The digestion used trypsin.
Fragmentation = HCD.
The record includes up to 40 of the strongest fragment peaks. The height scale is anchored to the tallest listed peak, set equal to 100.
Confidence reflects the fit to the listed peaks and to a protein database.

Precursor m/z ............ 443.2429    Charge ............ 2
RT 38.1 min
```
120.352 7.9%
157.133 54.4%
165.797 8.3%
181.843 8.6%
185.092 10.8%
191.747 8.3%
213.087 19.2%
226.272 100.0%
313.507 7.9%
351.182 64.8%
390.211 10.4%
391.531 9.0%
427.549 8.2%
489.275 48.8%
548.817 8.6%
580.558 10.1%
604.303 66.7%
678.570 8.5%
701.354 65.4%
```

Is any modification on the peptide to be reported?
No, there is none to report.

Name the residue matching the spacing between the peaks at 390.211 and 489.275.
The gap is 99.064, which matches valine (V), residue mass 99.068.

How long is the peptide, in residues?
8 residues.

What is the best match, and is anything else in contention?
ALPDVNTR
Assignment confidence: 0.99

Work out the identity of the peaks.
390.211 [y3+], 489.275 [y4+], 604.303 [y5+], 701.354 [y6+], 351.182 [y6++], 157.133 [a2+], 185.092 [int(PD-CO)], 213.087 [int(PD)]